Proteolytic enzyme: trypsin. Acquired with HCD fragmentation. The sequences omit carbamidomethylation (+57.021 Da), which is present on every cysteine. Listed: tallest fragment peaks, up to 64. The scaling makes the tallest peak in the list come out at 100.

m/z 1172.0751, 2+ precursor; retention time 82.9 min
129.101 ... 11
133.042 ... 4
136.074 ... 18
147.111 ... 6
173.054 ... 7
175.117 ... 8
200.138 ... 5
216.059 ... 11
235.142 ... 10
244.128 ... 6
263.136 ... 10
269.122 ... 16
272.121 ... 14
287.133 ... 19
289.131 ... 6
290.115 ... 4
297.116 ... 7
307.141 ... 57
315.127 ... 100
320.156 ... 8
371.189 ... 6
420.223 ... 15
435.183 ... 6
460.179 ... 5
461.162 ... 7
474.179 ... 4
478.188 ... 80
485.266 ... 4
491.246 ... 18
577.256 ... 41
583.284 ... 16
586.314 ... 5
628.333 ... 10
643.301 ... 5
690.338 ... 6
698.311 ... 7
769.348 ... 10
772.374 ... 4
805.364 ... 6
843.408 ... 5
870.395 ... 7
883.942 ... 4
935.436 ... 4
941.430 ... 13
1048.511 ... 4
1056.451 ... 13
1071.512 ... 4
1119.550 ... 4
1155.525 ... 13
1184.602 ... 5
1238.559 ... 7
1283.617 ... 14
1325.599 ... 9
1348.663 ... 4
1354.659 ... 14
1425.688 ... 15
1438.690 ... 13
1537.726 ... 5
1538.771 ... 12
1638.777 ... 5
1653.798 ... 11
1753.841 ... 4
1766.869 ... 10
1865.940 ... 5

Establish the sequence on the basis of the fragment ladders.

The precursor at m/z 1172.0751, charge 2+, has a neutral mass of 2342.136 Da.

The y series goes from the C-terminus, and its starting value is water plus a proton (19.018):
y1 147.111: +128.093 = K
y2 307.141: +160.030 = C(+57.02)
y3 420.223: +113.082 = L/I
y4 583.284: +163.061 = Y
y5 698.311: +115.027 = D
y6 769.348: +71.037 = A
y7 870.395: +101.047 = T
y8 941.430: +71.035 = A
y9 1056.451: +115.021 = D
y10 1155.525: +99.074 = V
y11 1283.617: +128.092 = K
y12 1354.659: +71.042 = A
y13 1425.688: +71.029 = A
y14 1538.771: +113.083 = L/I
y15 1653.798: +115.027 = D
y16 1766.869: +113.071 = L/I
y17 1865.940: +99.071 = V
Subtract the last y ion from the whole peptide (MH+): 477.20 = an open gap

b series, read from the N-terminus, beginning at a proton (1.007):
b 216.059: +215.052 = an open gap
b 315.127: +99.068 = V
b 478.188: +163.061 = Y
b 577.256: +99.068 = V
b 690.338: +113.082 = L/I
b 805.364: +115.026 = D

These steps get as far as [215.052 Da]VYVLDLAAKVDATADYLCK, leaving the gaps open. Read L as L or I.

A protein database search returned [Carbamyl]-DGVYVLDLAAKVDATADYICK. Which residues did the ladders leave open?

215.052: [Carbamyl]-DG, 215.054 by calculation
Its calculated mass is 2342.146 Da, and the precursor gives 2342.136.

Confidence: high, 99%
Assignments: y1-H2O at 129.101, Imm-C(cam) at 133.042, Imm-Y at 136.074, y1 at 147.111, int. AK at 200.138, b2 at 216.059, int. VY-CO at 235.142, int. ATA at 244.128, int. VY at 263.136, a3 at 287.133, y2-H2O at 289.131, y2-NH3 at 290.115, b3-H2O at 297.116, y2 at 307.141, b3 at 315.127, int. GVY at 320.156, int. DLAA at 371.189, y3 at 420.223, b4-H2O at 460.179, b4 at 478.188, int. YVLD at 491.246, b5 at 577.256, y4 at 583.284, b6 at 690.338, y5 at 698.311, y6 at 769.348, b7 at 805.364, y7 at 870.395, y16++ at 883.942, y8 at 941.430, y9 at 1056.451, y10 at 1155.525, y11 at 1283.617, y12 at 1354.659, y13 at 1425.688, y14 at 1538.771, y15 at 1653.798, y16 at 1766.869, y17 at 1865.940